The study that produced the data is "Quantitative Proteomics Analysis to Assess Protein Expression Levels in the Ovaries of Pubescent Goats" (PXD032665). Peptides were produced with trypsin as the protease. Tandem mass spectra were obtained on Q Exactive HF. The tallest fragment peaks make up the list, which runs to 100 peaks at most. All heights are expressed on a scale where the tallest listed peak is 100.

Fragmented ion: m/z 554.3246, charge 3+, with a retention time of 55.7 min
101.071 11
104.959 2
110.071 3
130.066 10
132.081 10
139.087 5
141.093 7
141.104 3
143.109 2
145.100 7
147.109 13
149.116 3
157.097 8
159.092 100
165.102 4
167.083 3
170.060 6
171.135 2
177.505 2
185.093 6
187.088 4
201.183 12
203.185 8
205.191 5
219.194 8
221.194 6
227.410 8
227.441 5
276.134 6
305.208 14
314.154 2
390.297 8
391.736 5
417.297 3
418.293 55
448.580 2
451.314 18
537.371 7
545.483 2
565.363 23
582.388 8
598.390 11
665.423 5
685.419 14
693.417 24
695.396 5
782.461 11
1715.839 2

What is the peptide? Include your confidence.
[iTRAQ8plex]-IFQWPSFK[iTRAQ8plex] (high, 99%)

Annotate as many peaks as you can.
ion	m/z
immonium Q	101.071
immonium W	159.092
int FQ	276.134
whole tag	305.208
a1	390.297
y4 2+	391.736
b1	418.293
y1	451.314
a2	537.371
b2	565.363
y2	598.390
a3	665.423
y3	685.419
b3	693.417
y4	782.461

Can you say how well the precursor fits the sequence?
The m/z should be 554.3272 in theory, so the error is -4.7 ppm.